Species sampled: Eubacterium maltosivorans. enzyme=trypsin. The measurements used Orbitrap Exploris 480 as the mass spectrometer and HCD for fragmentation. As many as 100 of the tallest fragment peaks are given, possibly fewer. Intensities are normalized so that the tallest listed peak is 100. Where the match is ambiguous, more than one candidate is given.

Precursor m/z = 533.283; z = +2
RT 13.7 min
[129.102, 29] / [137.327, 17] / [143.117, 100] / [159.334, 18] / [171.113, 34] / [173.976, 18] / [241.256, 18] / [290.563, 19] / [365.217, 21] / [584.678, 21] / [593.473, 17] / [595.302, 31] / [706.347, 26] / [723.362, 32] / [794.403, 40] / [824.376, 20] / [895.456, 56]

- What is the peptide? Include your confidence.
  GITAQTEAFK (99%)

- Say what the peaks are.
  y3 = 365.217, y5 = 595.302, y6 = 723.362, y7 = 794.403, y8 = 895.456, b2 = 171.113, y1-18 = 129.102, y6-17 = 706.347, a2 = 143.117

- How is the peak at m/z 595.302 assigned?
  m/z 595.302, ion y5, the last 5 residues (TEAFK), charge 1+.

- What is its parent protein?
  Phosphoenolpyruvate hydrolase family protein (CPZ25_011260, A0A4P9C8R2), residues 263 to 272.